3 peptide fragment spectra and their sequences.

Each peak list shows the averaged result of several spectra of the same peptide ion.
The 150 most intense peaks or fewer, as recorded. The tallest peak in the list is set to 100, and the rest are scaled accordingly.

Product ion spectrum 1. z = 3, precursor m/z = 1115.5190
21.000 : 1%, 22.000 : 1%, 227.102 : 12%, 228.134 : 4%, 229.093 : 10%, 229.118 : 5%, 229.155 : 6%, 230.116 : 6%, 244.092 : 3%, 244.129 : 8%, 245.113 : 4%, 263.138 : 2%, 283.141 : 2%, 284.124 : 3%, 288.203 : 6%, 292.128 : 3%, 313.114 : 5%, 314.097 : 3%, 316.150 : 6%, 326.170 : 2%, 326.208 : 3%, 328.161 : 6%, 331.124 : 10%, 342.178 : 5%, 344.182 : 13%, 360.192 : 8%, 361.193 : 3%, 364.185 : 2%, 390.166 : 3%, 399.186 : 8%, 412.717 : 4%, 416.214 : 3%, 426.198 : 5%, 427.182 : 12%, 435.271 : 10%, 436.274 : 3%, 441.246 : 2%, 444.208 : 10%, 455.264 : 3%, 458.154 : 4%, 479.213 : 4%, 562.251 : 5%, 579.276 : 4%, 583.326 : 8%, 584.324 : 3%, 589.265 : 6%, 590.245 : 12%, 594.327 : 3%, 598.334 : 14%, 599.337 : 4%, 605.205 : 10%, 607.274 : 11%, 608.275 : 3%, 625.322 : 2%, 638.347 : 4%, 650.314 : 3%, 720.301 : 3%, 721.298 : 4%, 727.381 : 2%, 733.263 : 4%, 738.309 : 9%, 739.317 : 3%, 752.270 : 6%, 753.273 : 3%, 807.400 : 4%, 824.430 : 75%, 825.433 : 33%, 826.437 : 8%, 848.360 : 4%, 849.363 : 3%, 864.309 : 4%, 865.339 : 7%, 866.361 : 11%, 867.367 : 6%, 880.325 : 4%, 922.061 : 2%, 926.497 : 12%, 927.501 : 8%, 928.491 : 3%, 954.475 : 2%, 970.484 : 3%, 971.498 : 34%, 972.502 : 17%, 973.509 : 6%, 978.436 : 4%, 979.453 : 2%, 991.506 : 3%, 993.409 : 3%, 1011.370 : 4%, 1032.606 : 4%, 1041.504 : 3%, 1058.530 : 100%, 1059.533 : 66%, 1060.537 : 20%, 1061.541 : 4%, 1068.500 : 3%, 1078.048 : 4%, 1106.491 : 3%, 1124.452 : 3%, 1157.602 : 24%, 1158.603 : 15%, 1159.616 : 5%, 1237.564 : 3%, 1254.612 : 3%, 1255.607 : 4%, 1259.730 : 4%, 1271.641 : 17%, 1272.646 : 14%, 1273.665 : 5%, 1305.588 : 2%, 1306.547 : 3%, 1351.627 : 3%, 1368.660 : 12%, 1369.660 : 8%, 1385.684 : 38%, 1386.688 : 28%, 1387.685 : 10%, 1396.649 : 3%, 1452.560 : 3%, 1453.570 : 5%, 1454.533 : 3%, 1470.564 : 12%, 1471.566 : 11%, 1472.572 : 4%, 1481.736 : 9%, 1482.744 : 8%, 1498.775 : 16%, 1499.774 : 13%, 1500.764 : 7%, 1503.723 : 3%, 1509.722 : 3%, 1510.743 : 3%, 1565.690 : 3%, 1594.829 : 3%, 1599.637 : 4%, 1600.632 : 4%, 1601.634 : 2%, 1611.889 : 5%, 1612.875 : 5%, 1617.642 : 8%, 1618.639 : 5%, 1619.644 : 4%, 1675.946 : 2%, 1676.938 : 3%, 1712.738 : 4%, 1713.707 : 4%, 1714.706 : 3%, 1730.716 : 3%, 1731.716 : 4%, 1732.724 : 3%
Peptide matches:
- QSDLYMQC[Carbamidomethyl]LASC[Carbamidomethyl]EFLINNVSFPEYFIR | almost certain, 99%
Elemental formula: C150H222N36O45S3
Bonds covered: 16 of 26
Ion assignments: 227.102 = PE internal, 228.134 = IN internal, 229.093 = NN internal, 229.118 = DL internal, 288.203 = y2, 313.114 = b3-H2O, 314.097 = b3-NH3, 316.150 = SDL internal, 328.161 = NNV internal, 331.124 = b3, 342.178 = INN internal, 390.166 = PEY internal, 412.717 = y6++, 416.214 = a4, 426.198 = b4-H2O, 427.182 = b4-NH3, 435.271 = y3, 436.274 = y3 isotope, 441.246 = INNV internal, 444.208 = b4, 455.264 = LINN internal, 479.213 = SDLY internal, 579.276 = a5, 589.265 = b5-H2O, 590.245 = b5-NH3, 598.334 = y4, 599.337 = y4 isotope, 607.274 = b5, 608.275 = b5 isotope, 650.314 = PEYFI internal, 720.301 = b6-H2O, 727.381 = y5, 738.309 = b6, 739.317 = b6 isotope, 807.400 = y6-NH3, 824.430 = y6, 825.433 = y6 isotope, 826.437 = y6 2nd isotope, 848.360 = b7-H2O, 849.363 = b7-H2O isotope, 866.361 = b7, 867.367 = b7 isotope, 954.475 = y7-NH3, 971.498 = y7, 972.502 = y7 isotope, 973.509 = y7 2nd isotope, 1041.504 = y8-NH3, 1058.530 = y8, 1059.533 = y8 isotope, 1060.537 = y8 2nd isotope, 1061.541 = y8 3rd isotope, 1157.602 = y9, 1158.603 = y9 isotope, 1159.616 = y9 2nd isotope, 1254.612 = y10-NH3, 1255.607 = y10-NH3 isotope, 1271.641 = y10, 1272.646 = y10 isotope, 1273.665 = y10 2nd isotope, 1368.660 = y11-NH3, 1369.660 = y11-NH3 isotope, 1385.684 = y11, 1386.688 = y11 isotope, 1387.685 = y11 2nd isotope, 1481.736 = y12-NH3, 1482.744 = y12-NH3 isotope, 1498.775 = y12, 1499.774 = y12 isotope, 1500.764 = y12 2nd isotope, 1594.829 = y13-NH3

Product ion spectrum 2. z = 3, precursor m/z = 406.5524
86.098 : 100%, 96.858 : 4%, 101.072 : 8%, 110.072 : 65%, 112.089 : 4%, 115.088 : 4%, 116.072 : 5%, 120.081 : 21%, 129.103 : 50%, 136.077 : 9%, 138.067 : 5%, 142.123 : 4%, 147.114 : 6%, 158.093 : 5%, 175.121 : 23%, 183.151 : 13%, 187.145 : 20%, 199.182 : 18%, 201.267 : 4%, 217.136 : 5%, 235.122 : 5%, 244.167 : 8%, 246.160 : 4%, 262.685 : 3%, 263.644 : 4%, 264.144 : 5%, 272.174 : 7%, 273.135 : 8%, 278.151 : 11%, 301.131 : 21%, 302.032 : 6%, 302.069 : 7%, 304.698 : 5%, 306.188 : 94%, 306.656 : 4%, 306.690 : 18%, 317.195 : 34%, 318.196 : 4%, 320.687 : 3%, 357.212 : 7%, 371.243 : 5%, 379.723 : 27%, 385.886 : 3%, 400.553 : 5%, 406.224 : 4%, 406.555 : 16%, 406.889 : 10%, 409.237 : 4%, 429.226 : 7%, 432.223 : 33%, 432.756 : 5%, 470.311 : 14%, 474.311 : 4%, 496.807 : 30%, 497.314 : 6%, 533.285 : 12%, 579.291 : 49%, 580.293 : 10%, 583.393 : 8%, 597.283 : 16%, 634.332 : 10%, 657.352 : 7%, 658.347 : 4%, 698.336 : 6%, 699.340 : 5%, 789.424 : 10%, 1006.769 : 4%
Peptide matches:
- HYKPIFDAAR | almost certain, 99%
Elemental formula: C57H84N16O14
Bonds covered: 8 of 9
Ion assignments: 86.098 = Imm-L/I, 110.072 = Imm-H, 112.089 = Imm-R-NH3, 120.081 = Imm-F, 136.077 = Imm-Y, 158.093 = y1-NH3, 175.121 = y1, 246.160 = y2, 263.644 = b4++, 273.135 = a2, 301.131 = b2, 317.195 = y3, 318.196 = y3 isotope, 400.553 = parent-H2O+++, 406.555 = parent+++, 406.889 = parent+++ isotope, 429.226 = b3, 432.223 = y4, 579.291 = y5, 580.293 = y5 isotope, 789.424 = y7

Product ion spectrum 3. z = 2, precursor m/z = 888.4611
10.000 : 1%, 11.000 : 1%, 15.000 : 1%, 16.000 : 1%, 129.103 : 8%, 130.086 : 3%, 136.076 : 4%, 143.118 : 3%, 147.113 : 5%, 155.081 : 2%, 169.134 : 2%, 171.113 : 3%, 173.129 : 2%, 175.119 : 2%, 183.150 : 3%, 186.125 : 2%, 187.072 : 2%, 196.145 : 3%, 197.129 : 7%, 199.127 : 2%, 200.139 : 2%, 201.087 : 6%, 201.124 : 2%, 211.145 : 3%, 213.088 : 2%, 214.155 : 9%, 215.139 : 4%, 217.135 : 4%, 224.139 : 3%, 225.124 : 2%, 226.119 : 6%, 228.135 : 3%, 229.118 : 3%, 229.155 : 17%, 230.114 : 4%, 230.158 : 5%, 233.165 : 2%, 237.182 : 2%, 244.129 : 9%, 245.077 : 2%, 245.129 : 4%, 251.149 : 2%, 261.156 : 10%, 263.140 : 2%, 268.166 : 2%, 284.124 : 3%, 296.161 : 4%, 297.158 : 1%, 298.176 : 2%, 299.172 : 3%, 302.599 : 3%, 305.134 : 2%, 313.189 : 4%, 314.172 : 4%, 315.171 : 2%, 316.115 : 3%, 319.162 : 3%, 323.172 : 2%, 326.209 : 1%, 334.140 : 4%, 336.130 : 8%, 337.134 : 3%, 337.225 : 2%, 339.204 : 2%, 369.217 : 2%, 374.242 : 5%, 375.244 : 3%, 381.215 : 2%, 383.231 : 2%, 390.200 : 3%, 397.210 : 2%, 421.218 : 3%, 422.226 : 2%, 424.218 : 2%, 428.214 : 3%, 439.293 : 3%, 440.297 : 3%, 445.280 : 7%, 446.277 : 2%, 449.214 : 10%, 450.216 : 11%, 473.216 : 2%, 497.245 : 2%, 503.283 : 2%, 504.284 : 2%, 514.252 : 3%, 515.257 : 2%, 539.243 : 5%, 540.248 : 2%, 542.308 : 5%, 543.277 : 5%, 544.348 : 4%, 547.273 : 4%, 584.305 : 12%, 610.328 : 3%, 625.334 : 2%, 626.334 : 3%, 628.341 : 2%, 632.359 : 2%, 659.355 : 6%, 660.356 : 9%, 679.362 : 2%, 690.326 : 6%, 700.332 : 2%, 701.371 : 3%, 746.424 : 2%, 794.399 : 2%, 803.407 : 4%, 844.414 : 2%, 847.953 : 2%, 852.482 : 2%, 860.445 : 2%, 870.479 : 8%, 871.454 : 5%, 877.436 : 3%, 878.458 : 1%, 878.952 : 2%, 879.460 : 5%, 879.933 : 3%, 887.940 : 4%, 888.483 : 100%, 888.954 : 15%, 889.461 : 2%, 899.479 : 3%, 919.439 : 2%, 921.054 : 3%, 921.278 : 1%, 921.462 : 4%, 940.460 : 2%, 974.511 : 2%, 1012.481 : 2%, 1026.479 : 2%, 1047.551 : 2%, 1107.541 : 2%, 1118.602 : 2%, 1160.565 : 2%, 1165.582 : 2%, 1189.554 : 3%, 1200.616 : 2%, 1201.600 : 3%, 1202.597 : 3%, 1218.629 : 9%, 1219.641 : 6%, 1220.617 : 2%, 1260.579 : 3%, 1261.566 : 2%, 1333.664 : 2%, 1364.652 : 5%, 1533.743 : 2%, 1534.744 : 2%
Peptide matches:
- GIAGIGSLADGPEILAGDK + a sodium ion in place of a proton (+21.982 Da) (site open) | almost certain, 99%
Ion assignments: 129.103 = y1-H2O, 130.086 = y1-NH3, 143.118 = a2, 147.113 = y1, 171.113 = b2, 214.155 = a3, 224.139 = b3-H2O, 244.129 = y2-H2O, 299.172 = b4, 319.162 = y3, 390.200 = y4, 503.283 = y5, 794.399 = y17-H2O++, 803.407 = y17++, 879.460 = parent-H2O++, 879.933 = parent-NH3++, 921.462 = y9, 1107.541 = y11, 1160.565 = b13, 1220.617 = y12, 1364.652 = y14, 1534.744 = y16

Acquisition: Taxon: Escherichia coli. Fragment ions were generated by HCD.